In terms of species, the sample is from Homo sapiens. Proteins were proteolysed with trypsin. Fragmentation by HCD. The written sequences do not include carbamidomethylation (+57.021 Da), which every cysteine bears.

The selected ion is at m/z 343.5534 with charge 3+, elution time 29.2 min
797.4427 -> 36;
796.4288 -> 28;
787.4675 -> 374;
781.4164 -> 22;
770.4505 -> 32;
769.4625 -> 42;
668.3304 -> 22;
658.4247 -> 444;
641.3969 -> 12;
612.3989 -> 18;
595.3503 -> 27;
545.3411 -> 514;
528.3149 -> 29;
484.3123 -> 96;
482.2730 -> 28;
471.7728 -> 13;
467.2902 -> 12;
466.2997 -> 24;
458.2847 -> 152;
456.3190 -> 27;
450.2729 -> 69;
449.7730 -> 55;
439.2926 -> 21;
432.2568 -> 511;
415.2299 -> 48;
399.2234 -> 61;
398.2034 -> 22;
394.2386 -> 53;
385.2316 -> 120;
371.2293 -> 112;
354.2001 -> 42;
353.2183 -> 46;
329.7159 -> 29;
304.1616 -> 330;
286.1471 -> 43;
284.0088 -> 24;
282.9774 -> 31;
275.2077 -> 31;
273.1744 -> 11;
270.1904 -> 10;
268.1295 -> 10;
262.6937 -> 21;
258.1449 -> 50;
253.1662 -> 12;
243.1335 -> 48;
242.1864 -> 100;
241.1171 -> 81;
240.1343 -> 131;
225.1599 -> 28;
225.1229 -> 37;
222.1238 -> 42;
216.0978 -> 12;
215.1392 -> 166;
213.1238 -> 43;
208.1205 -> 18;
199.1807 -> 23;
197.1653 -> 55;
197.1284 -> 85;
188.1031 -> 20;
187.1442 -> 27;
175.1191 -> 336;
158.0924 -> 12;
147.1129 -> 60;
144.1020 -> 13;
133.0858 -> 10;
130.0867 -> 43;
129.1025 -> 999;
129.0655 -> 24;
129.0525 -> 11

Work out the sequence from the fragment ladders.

In neutral form, the 3+ precursor at m/z 343.5534 has a mass of 1027.638 Da.

From a start of water plus a proton (19.018), the y ions read from the C-terminal end:
y1 175.1191: +156.1013 = R
y2 304.1616: +129.0425 = E
y3 432.2568: +128.0952 = K
y4 545.3411: +113.0843 = L/I
y5 658.4247: +113.0836 = L/I
y6 787.4675: +129.0428 = E
Delta (MH+ - last y): 241.18 = tentatively K + L/I, order unknown

From a start of one proton (1.007), the b ions read from the N-terminal end:
b2 242.1864: +241.1791 = tentatively K + L/I, order unknown
b3 371.2293: +129.0429 = E
b4 484.3123: +113.0830 = L/I

That gives (241.1791 Da)ELLKER; these steps do not settle the rest. I and L are not distinguished.

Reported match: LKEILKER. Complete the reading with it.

- LK: calculated 241.179, observed 241.1791
Its calculated mass is 1027.639 Da, and the precursor gives 1027.638.

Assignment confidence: 99%
Peaks accounted for:
175.1191,y1
304.1616,y2
432.2568,y3
545.3411,y4
273.1744,y4^2
658.4247,y5
329.7159,y5^2
787.4675,y6
394.2386,y6^2
458.2847,y7^2
242.1864,b2
371.2293,b3
484.3123,b4
158.0924,y1-NH3
415.2299,y3-NH3
208.1205,y3-NH3^2
528.3149,y4-NH3
641.3969,y5-NH3
769.4625,y6-H2O
385.2316,y6-H2O^2
449.7730,y7-NH3^2
225.1599,b2-NH3
353.2183,b3-H2O
354.2001,b3-NH3
466.2997,b4-H2O
467.2902,b4-NH3
456.3190,a4
215.1392,internal EI-CO
225.1229,internal EI-H2O
240.1343,internal KE-H2O
243.1335,internal EI
258.1449,internal KE